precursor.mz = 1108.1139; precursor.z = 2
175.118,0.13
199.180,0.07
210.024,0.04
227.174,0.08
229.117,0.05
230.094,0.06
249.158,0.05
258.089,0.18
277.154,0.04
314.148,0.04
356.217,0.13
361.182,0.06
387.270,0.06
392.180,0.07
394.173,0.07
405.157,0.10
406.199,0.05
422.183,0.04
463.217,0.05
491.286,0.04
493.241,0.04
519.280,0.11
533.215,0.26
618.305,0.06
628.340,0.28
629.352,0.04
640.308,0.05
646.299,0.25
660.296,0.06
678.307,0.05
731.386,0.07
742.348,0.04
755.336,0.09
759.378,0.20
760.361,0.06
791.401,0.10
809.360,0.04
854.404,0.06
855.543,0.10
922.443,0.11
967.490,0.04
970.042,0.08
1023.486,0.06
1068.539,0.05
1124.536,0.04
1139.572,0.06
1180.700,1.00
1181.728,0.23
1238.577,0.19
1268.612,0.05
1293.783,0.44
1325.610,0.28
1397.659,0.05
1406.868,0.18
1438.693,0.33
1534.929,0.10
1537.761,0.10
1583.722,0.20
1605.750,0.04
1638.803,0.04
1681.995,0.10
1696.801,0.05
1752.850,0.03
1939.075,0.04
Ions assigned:
175.118 → y1
249.158 → a2
277.154 → b2
387.270 → y3
405.157 → internal PC(cam)F
533.215 → internal PC(cam)FQ
646.299 → internal PC(cam)FQI
759.378 → internal PC(cam)FQIL
809.360 → b6
855.543 → y7
922.443 → b7
970.042 → y16 2+
1180.700 → y10
1293.783 → y11
1406.868 → y12
1534.929 → y13
1681.995 → y14
1939.075 → y16
Call: YLPC(cam)FQILPLDQQLVLVR - 99%
Mods: carbamidomethylation on C4
Molecular formula: C104H167N25O26S
Theoretical neutral mass: 2214.2235 Da
Precursor error: -4.6 ppm
Explained intensity: 45%
Backbone bonds with an ion: 9 of 17
Measured neutral mass: 2214.213 Da

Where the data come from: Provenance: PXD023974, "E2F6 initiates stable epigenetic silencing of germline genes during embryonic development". The sample was obtained from Mus musculus. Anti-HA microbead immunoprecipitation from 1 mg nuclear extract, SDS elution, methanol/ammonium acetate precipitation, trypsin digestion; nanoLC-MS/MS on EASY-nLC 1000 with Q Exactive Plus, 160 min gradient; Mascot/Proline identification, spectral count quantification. Conditions of this sample: strain: E14TG2a embryonic stem cells; material: nuclear extract; genotype: 3xHA-E2F6 expressing; treatment: anti-HA immunoprecipitation. MS instrument: Q Exactive Plus.